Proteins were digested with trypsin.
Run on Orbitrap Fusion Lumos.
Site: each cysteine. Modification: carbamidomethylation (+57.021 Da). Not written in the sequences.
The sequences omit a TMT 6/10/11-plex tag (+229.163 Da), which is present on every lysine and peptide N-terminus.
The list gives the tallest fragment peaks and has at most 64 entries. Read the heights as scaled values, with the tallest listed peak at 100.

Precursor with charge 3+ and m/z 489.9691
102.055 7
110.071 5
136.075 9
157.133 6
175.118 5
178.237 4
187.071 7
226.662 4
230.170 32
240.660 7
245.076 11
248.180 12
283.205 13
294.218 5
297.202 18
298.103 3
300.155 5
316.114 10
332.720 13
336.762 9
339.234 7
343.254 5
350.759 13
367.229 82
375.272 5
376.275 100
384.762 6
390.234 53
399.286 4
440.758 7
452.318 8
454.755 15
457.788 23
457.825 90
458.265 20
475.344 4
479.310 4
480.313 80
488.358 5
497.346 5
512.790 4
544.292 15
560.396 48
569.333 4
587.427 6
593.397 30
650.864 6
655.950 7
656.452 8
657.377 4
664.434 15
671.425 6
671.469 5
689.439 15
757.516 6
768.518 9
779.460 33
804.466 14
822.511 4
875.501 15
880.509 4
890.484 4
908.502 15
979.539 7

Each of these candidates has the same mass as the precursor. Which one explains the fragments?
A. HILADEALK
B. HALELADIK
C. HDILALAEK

HILADEALK, candidate A. Matches (b and y ions) = 17 for A, 3 for B and 5 for C.

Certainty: confident, 99%
Assigned peaks: imm. E (102.055), imm. H (110.071), AD internal (187.071), tag ion (230.170), b2^2+ (240.660), DE internal (245.076), b3^2+ (297.202), ADE-H2O internal (298.103), LAD internal (300.155), ADE internal (316.114), b4^2+ (332.720), a1 (339.234), b1 (367.229), y1 (376.275), b5^2+ (390.234), a2 (452.318), b6^2+ (454.755), b2 (480.313), y3 (560.396), b3 (593.397), b4 (664.434), y4-H2O (671.425), y4 (689.439), b5 (779.460), y5 (804.466), y6 (875.501), a6 (880.509), b6-H2O (890.484), b6 (908.502), b7 (979.539)